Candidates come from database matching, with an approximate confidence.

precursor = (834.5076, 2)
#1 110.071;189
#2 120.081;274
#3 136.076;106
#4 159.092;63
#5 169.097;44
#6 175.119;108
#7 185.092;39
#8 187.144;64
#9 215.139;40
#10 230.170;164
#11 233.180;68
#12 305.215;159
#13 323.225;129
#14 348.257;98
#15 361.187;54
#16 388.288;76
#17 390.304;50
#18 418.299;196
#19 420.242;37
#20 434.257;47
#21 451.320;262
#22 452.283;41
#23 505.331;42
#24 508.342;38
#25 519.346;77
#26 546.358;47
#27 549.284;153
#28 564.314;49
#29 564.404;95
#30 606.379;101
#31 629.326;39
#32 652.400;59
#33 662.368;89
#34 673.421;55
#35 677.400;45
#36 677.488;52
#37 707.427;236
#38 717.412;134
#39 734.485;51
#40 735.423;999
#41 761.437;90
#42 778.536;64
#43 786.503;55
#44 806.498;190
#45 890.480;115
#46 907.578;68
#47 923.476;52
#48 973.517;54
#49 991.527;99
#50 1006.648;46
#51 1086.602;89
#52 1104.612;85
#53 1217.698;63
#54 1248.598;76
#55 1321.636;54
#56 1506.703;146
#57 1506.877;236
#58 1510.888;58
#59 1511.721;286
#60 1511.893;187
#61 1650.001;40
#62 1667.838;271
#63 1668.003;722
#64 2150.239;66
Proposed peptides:
#1 (+304.21)-EDIVETLLK(+304.21), high
Formula: C63[13C]14H132N12[15N]4O23 | Mass error: +0.2 ppm | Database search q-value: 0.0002 | From protein: Guanylate-binding protein 2 (Gbp2, Q63663) | Position in protein: 467-475 | Order taken from the database: none
Fragment annotation: whole tag (305.215), b1+ (434.257), y1+ (451.320), b2+ (549.284), y2+ (564.404), b3+ (662.368), y3+ (677.488), b4+ (761.437), y4+ (778.536), b5+ (890.480), y5+ (907.578), b6-H2O+ (973.517), b6+ (991.527), y6+ (1006.648), b7-H2O+ (1086.602), b7+ (1104.612), b8+ (1217.698), p+ (1668.003)

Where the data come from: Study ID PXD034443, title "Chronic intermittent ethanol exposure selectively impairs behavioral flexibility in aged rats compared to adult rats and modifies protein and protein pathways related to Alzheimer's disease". Taxonomy: Rattus norvegicus. Recorded for this sample: material: hippocampus; time: young adult (8 weeks old at start); tmt mix: ethanol gavage and water gavage rats; fraction: 1. The peptides result from digestion with trypsin. Spectra were acquired on Q Exactive HF.